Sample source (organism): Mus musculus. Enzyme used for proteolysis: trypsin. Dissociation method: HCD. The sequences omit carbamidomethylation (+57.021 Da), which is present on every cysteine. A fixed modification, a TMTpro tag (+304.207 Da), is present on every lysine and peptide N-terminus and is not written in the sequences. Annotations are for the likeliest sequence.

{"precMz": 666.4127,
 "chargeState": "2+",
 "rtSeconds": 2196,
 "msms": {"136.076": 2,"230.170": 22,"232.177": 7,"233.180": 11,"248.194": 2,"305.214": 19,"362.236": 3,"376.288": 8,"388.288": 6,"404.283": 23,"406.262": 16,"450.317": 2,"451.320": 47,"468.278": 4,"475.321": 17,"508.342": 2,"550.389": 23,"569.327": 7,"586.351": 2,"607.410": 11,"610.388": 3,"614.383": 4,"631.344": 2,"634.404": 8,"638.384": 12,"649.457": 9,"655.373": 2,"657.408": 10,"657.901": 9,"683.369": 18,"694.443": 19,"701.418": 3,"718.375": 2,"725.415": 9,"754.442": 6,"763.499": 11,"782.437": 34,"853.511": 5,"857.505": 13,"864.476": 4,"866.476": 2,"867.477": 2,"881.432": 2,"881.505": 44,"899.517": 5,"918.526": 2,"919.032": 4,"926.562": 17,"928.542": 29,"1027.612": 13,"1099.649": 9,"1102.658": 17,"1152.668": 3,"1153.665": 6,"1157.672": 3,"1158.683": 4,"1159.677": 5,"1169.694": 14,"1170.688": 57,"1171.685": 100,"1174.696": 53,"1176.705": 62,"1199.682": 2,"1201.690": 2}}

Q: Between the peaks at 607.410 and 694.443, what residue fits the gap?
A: The difference is 87.033, which corresponds to serine (S), residue mass 87.032.

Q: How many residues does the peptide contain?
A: It contains 7 residues.

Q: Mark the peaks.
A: 136.076 -> imm. Y; 305.214 -> intact tag; 376.288 -> a1; 404.283 -> b1; 451.320 -> y1; 475.321 -> b2; 550.389 -> y2; 607.410 -> y3; 610.388 -> a3; 638.384 -> b3; 657.408 -> precursor-H2O++; 657.901 -> precursor-NH3++; 694.443 -> y4; 725.415 -> b4; 754.442 -> a5; 782.437 -> b5; 853.511 -> a6; 857.505 -> y5; 881.505 -> b6; 928.542 -> y6

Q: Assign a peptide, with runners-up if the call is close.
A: VAYSGVK
Match confidence: secure, 99%